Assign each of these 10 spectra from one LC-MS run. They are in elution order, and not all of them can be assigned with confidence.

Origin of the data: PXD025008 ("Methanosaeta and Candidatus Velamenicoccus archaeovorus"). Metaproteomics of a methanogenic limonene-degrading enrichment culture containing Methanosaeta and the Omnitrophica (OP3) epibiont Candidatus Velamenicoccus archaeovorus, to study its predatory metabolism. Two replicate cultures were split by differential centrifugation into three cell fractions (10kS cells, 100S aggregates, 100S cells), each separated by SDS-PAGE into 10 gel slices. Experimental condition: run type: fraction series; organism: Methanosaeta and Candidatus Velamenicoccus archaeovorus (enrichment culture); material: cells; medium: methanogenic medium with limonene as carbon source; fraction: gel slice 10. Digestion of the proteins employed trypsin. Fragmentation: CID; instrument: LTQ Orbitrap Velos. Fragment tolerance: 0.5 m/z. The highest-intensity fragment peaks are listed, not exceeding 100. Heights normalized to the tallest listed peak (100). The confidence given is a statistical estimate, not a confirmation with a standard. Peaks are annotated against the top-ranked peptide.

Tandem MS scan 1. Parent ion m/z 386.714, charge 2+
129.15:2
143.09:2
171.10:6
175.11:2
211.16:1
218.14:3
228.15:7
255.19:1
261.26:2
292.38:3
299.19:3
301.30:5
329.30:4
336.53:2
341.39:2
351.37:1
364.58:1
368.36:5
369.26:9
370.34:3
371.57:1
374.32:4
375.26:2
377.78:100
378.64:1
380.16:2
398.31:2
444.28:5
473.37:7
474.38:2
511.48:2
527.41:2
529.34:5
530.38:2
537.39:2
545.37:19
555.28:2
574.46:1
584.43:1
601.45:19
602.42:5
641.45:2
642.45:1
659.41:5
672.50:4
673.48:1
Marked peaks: 218.14 (y2) | 444.28 (y4) | 545.37 (y5) | 659.41 (y6) | 228.15 (b2) | 555.28 (b5) | 641.45 (y6-18) | 301.30 (a3) | 377.78 (p-18(2+))
Best candidate: INTPEAK, moderate

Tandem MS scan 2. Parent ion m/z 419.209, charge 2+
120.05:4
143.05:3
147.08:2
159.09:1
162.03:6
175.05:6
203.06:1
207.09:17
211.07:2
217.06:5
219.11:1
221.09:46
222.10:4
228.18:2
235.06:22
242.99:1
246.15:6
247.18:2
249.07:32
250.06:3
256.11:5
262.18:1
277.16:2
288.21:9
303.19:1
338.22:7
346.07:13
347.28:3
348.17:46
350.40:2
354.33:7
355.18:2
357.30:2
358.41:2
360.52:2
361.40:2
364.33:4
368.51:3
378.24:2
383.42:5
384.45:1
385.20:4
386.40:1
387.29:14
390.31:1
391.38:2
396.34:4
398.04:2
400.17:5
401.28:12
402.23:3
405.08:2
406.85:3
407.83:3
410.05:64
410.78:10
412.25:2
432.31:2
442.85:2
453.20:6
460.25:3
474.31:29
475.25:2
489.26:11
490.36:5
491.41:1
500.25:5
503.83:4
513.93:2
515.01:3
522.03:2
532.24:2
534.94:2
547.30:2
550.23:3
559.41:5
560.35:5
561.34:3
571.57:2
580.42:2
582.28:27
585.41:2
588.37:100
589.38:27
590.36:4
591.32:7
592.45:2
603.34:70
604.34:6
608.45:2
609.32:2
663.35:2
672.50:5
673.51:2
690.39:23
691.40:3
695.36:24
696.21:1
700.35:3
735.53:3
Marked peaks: 175.05 (y1) | 338.22 (y2) | 453.20 (y3) | 582.28 (y4) | 695.36 (y5) | 348.17 (y5(2+)) | 143.05 (b2) | 256.11 (b3) | 385.20 (b4) | 500.25 (b5) | 663.35 (b6) | 410.05 (p-18(2+)) | 696.21 (y5 13C)
Best candidate: AAIEDYR, moderate or FSEGEIR, very low
More than one sequence is compatible with the scan.

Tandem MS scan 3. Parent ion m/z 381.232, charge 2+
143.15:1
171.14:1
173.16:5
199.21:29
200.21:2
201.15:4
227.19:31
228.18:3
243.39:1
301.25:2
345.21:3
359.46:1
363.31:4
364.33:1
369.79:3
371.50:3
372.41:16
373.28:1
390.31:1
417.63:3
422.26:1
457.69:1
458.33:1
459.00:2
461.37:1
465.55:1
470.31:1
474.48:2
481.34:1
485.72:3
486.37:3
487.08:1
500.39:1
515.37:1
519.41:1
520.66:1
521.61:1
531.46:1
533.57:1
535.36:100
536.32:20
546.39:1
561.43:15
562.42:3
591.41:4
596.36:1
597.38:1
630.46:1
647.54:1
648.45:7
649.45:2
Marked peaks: 301.25 (y3) | 535.36 (y5) | 648.45 (y6) | 227.19 (b2) | 199.21 (a2) | 536.32 (y5 13C) | 649.45 (y6 13C)
Best candidate: ILYAPGK, low

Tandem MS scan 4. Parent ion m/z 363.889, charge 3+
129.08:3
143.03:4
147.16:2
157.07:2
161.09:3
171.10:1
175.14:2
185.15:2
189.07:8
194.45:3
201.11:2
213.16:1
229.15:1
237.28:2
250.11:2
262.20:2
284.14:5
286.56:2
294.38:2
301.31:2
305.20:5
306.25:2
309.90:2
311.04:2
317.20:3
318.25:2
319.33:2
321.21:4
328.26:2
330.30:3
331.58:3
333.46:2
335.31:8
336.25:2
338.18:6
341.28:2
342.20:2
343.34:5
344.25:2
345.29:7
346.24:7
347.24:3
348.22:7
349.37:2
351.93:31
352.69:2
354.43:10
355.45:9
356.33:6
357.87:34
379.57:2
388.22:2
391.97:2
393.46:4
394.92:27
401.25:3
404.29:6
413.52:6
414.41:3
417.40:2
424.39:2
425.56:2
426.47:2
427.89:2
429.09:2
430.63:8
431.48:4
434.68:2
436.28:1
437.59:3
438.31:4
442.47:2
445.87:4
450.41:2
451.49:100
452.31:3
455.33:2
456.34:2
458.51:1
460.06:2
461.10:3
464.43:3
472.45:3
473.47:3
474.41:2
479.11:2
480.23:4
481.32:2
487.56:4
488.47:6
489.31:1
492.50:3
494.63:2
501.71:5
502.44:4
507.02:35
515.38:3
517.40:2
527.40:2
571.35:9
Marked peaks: none
Best candidate: unidentified

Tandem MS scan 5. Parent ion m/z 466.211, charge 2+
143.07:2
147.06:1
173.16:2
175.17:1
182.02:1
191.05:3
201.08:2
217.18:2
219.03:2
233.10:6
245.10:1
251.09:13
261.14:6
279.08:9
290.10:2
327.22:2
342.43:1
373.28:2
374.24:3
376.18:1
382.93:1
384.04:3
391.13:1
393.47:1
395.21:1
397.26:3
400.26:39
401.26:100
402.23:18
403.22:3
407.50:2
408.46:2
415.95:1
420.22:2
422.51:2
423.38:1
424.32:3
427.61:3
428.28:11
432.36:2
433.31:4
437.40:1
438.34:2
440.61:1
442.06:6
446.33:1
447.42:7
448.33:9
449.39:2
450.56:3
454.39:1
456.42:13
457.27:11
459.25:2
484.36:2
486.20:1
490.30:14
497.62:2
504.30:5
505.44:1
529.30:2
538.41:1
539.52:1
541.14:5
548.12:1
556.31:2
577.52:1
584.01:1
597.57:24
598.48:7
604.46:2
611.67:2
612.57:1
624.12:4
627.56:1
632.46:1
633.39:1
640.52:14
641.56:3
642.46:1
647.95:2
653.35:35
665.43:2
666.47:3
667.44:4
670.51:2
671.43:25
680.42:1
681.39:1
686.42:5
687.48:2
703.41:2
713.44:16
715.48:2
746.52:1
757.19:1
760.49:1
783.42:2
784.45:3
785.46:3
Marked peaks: 490.30 (y4) | 653.35 (y5) | 279.08 (b2) | 442.06 (b3) | 261.14 (b2-18) | 251.09 (a2)
Best candidate: DYYSLDR, high
Mods: none | Matched intensity: 15% | Order taken from the database: D1-Y2, S4-R7

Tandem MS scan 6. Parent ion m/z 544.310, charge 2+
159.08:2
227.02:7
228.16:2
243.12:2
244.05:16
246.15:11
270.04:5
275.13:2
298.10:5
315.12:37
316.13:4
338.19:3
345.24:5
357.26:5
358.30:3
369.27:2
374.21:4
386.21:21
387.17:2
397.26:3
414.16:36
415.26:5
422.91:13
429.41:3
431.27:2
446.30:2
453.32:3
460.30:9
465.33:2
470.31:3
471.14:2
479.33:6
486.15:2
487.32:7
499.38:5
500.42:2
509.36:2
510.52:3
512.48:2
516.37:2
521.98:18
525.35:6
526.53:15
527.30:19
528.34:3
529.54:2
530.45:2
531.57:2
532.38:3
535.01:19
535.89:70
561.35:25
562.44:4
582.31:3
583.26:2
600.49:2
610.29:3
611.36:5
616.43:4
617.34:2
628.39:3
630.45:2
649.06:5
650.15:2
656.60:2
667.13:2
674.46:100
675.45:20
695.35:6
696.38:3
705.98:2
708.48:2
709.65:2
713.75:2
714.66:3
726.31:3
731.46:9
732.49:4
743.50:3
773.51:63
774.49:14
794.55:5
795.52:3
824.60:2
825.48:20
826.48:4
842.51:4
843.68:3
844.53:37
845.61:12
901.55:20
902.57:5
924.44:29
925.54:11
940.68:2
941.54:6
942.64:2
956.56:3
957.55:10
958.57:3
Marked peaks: none
Best candidate: unidentified

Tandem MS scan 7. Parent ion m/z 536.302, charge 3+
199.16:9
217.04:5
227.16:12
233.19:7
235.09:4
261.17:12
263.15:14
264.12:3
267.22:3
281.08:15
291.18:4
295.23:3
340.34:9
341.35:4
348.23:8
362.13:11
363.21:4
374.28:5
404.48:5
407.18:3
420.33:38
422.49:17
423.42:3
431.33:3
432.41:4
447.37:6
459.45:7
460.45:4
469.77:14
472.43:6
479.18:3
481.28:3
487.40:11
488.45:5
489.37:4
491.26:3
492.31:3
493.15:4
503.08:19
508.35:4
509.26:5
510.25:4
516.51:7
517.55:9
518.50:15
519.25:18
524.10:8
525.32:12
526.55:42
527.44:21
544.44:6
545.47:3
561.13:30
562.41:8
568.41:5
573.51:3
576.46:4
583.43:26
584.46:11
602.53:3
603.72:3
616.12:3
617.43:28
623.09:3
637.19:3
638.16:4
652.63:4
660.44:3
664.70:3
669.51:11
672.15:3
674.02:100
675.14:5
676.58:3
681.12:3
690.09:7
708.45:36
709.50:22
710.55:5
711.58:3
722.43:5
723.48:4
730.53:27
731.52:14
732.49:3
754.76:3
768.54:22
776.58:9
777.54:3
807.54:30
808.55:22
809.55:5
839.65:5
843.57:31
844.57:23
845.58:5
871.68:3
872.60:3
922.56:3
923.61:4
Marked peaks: none
Best candidate: no peptide assigned

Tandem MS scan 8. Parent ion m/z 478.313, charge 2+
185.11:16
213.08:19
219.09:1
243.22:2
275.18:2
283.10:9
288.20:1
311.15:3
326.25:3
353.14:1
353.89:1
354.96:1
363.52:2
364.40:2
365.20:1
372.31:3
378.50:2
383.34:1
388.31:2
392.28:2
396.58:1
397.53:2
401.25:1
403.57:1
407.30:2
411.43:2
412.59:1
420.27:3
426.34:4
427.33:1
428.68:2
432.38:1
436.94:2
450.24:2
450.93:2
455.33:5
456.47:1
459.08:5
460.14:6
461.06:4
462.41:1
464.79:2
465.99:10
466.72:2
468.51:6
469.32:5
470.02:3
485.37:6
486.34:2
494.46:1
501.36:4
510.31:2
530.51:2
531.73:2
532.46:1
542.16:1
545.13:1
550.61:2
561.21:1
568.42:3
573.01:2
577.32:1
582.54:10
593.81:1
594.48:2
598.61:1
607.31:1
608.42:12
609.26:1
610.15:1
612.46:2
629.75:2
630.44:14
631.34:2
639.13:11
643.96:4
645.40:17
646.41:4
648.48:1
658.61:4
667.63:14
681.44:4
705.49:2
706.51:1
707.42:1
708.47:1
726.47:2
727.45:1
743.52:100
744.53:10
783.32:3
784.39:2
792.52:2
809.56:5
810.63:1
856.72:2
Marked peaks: 630.44 (y6) | 743.52 (y7) | 372.31 (y7(2+)) | 213.08 (b2) | 326.25 (b3) | 468.51 (b5) | 809.56 (b8) | 612.46 (y6-18) | 726.47 (y7-17) | 185.11 (a2) | 631.34 (y6 13C) | 727.45 (y7-17 13C) | 744.53 (y7 13C) | 810.63 (b8 13C)
Best candidate: VLIAALVEK, moderate

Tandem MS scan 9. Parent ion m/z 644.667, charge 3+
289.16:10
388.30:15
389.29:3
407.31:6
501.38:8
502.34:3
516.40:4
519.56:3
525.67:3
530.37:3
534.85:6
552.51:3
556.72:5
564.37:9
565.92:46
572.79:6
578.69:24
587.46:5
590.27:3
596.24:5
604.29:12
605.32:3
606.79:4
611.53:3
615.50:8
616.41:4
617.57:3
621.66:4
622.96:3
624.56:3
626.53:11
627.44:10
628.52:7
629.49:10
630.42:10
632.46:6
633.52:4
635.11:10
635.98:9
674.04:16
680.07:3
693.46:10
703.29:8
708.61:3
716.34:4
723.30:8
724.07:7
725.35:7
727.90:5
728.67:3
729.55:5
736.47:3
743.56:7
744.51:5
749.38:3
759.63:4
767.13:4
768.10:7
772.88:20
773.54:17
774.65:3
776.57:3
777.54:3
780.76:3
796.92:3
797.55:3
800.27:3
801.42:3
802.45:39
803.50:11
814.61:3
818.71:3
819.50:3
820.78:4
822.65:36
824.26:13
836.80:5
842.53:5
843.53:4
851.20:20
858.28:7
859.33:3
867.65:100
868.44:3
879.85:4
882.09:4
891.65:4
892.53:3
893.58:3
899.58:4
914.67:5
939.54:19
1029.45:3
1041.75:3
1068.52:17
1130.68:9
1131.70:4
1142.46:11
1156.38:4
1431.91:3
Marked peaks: none
Best candidate: not identified

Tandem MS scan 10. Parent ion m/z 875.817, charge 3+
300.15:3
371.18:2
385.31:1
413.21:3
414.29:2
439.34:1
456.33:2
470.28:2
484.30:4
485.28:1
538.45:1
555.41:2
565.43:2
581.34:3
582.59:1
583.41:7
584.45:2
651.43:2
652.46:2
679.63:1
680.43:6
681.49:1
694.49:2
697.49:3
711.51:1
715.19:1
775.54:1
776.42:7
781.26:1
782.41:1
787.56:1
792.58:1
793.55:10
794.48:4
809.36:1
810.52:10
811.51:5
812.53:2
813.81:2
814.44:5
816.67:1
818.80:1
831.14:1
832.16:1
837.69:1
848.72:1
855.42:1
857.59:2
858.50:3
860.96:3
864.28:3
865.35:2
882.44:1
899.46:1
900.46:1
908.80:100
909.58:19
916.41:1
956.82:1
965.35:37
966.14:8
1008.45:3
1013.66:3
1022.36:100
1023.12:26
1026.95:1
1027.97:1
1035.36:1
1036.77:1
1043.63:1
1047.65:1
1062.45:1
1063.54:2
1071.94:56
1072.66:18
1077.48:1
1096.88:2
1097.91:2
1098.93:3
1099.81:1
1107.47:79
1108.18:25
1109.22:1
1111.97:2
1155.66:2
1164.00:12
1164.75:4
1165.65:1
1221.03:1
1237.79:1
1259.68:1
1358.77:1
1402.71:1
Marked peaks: 1096.88 (y10) | 908.80 (y16(2+)) | 965.35 (y17(2+)) | 1022.36 (y18(2+)) | 1071.94 (y19(2+)) | 1107.47 (y20(2+)) | 1164.00 (y21(2+)) | 776.42 (y21(3+)) | 300.15 (b3) | 413.21 (b4) | 484.30 (b5) | 583.41 (b6) | 697.49 (b7) | 810.52 (b8) | 565.43 (b6-18) | 793.55 (b8-17) | 555.41 (a6) | 485.28 (b5 13C) | 584.45 (b6 13C) | 794.48 (b8-17 13C) | 811.51 (b8 13C) | 1097.91 (y10 13C)
Best candidate: GELIAVNLPNFVVYTITHTEPGIK, very high
Mods: none | Matched intensity: 69% | Order taken from the database: G1-L3, P9-Y14, T15-K24